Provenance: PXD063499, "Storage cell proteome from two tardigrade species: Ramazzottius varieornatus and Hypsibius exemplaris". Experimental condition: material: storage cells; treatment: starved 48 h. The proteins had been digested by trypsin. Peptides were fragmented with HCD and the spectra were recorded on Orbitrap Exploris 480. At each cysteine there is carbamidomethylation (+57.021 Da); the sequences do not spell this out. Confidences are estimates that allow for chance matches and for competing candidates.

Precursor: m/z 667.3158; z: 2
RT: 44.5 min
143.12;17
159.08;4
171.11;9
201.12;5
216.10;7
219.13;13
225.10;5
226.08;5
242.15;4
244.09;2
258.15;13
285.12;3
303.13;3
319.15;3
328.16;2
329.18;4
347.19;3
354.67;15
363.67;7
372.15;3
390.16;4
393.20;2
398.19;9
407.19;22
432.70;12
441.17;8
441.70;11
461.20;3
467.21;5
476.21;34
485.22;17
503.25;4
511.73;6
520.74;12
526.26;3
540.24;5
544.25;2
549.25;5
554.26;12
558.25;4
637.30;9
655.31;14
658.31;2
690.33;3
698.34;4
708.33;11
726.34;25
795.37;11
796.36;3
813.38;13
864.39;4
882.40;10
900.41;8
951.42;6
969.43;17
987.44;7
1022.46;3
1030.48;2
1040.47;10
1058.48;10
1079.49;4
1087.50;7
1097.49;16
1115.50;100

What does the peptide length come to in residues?
It has 14 residues.

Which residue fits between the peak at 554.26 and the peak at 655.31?
A difference of 101.05 is observed; it matches threonine (T), residue mass 101.05.

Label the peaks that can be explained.
143.12 internal GL-CO, 159.08 internal AS, 171.11 internal GL, 201.12 y2-H2O, 216.10 internal SAG, 219.13 y2, 225.10 b2, 242.15 internal AGL, 258.15 y3-H2O, 303.13 internal SSAG, 329.18 y4-H2O, 347.19 y4, 354.67 b7-H2O(2+), 363.67 b7(2+), 398.19 b8-H2O(2+), 407.19 b8(2+), 441.17 b4, 441.70 b9-H2O(2+), 485.22 b10-H2O(2+), 503.25 y6-H2O, 520.74 b11-H2O(2+), 526.26 a5, 549.25 b12-H2O(2+), 554.26 b5, 558.25 b12(2+), 637.30 b6-H2O, 655.31 b6, 658.31 p-H2O(2+), 698.34 a7, 708.33 b7-H2O, 726.34 b7, 795.37 b8-H2O, 813.38 b8, 882.40 b9-H2O, 900.41 b9, 969.43 b10-H2O, 987.44 b10, 1030.48 a11, 1040.47 b11-H2O, 1058.48 b11, 1087.50 a12, 1097.49 b12-H2O, 1115.50 b12

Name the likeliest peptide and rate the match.
1. HSTDLTASSSAGLS [0.99]

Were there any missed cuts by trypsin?
No missed cleavages.

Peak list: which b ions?
b2, b4, b5, b6, b7, b8, b9, b10, b11 and b12.

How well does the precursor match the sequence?
m/z (calc) = 667.3151; error = +1.0 ppm.

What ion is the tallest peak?
Peak m/z 1115.50 -> b12: the first 12 residues (HSTDLTASSSAG), charge 1+.